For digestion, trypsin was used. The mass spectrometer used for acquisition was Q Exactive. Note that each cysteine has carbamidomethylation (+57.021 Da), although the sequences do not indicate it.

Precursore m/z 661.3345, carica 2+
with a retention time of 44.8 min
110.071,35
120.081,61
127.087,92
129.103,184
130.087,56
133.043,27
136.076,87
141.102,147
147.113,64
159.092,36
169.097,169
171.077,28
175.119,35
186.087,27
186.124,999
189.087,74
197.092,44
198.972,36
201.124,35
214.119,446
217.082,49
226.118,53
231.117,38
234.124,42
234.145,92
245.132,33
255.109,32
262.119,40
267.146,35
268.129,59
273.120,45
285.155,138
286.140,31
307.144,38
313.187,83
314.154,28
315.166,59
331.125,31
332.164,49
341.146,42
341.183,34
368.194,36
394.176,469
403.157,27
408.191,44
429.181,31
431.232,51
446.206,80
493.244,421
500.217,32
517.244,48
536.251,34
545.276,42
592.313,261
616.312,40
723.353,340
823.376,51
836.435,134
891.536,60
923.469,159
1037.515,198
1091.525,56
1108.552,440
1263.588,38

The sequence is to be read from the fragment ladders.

Precursor m/z = 661.3345, charge = 2+, neutral mass = 1320.654 Da.

y series read C-terminus first; origin at water plus a proton (19.018):
y1 147.113: +128.095 = K
y2 234.145: +87.032 = S
y3 394.176: +160.031 = C(+57.02)
y4 493.244: +99.068 = V
y5 592.313: +99.069 = V
y6 723.353: +131.040 = M
y7 836.435: +113.082 = L/I
y8 923.469: +87.034 = S
y9 1037.515: +114.046 = N
y10 1108.552: +71.037 = A
Last y -> MH+ (whole peptide): 213.11 = a mass that would fit G + R, or N + V

b series read N-terminus first; origin at a proton (1.007):
b2 214.119: +213.112 = a mass that would fit G + R, or N + V
b3 285.155: +71.036 = A

These steps get as far as [gap 213.112]ANSLMVVCSK, leaving the gaps open. L stands for leucine or isoleucine, which have the same mass.

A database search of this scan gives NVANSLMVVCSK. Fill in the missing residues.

- NV: calculated 213.111, observed 213.112
Total: 1320.653 Da calculated, 1320.654 Da from the precursor.

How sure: 99%
Annotated peaks:
y1-H2O: 129.103
y1-NH3: 130.087
Imm-C(cam): 133.043
y1: 147.113
int(AN): 186.087
a2: 186.124
b2-NH3: 197.092
int(SL): 201.124
b2: 214.119
int(MV): 231.117
y2: 234.145
int(LM): 245.132
int(ANS-H2O): 255.109
b3-H2O: 267.146
b3-NH3: 268.129
int(ANS): 273.120
b3: 285.155
int(SLM-H2O): 314.154
int(NSL): 315.166
int(SLM): 332.164
y3: 394.176
int(SLMV): 431.232
int(NSLM): 446.206
y4: 493.244
y5: 592.313
y6: 723.353
y7: 836.435
y8: 923.469
y9: 1037.515
y10-NH3: 1091.525
y10: 1108.552